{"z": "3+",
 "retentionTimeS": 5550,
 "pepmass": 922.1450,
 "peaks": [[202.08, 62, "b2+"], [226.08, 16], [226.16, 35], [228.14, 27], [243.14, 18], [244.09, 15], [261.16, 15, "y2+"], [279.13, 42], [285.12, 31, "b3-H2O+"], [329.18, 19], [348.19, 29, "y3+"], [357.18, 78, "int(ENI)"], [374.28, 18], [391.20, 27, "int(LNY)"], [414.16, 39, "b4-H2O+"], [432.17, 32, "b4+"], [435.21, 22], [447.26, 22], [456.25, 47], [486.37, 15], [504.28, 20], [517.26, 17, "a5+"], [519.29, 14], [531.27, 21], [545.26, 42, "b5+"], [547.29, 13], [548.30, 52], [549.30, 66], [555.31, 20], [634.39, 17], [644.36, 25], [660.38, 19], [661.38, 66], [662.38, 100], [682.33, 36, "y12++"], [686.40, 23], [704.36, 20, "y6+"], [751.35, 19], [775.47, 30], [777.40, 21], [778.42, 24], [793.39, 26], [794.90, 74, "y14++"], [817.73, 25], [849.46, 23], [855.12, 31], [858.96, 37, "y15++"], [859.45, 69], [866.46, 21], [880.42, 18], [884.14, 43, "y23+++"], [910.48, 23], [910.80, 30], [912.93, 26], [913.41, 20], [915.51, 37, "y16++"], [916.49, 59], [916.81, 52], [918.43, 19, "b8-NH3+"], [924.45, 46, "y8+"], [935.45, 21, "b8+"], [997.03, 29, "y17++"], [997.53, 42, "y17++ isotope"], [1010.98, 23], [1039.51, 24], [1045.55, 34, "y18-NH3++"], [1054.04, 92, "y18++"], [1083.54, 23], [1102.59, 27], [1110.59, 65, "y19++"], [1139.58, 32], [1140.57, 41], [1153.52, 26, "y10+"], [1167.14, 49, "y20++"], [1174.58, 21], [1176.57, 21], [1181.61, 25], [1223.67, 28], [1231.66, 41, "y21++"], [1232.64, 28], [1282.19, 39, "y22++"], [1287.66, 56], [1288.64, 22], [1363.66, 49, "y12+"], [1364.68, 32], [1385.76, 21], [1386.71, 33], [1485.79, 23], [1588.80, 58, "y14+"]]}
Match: NSTELLNYLKPKPLNDGYENISNK [confident, 99%]
Modifications: none
Molecular formula: C122H194N32O41
Error: +1.9 ppm
Explained intensity: 41%
Bonds covered: 16 of 23
Protein match: m7GpppN-mRNA hydrolase (DCP2, P53550)
Residues: 868-891
Taxon: Saccharomyces cerevisiae
Neutral mass: 2763.413 Da

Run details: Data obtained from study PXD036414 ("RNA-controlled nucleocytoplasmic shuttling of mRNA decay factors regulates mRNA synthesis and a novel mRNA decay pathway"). Origin (species): Saccharomyces cerevisiae. Experimental condition: treatment: anti-FLAG pull-down (bait Xrn1-FLAG); extract: SDS-PAGE in-gel tryptic digest. Digested with trypsin. Mass spectrometer: Q Exactive. Fragmentation method: HCD.